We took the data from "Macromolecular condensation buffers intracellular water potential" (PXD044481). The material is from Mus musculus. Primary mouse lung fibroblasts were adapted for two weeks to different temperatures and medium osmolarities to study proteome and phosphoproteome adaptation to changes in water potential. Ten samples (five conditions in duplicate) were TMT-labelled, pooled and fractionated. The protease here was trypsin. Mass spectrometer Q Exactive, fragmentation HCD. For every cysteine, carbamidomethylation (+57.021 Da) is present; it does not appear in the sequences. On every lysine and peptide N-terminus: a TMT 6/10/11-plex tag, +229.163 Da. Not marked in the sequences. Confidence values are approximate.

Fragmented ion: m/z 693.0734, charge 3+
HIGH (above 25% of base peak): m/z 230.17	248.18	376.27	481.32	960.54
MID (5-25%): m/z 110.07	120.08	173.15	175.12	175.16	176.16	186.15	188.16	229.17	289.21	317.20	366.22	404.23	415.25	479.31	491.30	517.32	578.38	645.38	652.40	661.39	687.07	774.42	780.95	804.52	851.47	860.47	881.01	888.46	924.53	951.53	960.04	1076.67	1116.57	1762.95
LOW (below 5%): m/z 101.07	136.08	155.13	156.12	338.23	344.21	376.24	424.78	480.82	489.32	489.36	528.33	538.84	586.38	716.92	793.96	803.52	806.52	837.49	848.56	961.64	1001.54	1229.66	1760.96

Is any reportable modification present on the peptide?
No reportable modification.

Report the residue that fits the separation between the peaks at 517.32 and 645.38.
The residue mass of glutamine (Q) is 128.06, which matches the gap of 128.06.

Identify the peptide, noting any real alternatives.
SSLQENLDLKDK
Conf.: almost certain

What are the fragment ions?
ion	m/z
y1+ +K	376.27
y2+ +D	491.30
y3+ +K	848.56
y3++	424.78
y4+ +L	961.64
y4++	481.32
y5+ +D	1076.67
y5++	538.84
y7++ +NL	652.40
y8++ +E	716.92
y9++ +Q	780.95
y10++ +L	837.49
y11++ +S	881.01
b1+ +S	317.20
b2+ +S	404.23
b3+ +L	517.32
b4+ +Q	645.38
b5+ +E	774.42
b6+ +N	888.46
b7+ +L	1001.54
b8+ +D	1116.57
b9+ +L	1229.66
b10++ +K	793.96
b11++ +D	851.47
y6-H2O++	586.38
a1+	289.21
a2+	376.24
a3+	489.32
precursor-H2O+++	687.07
imm(Q)	101.07
cleaved tag	230.17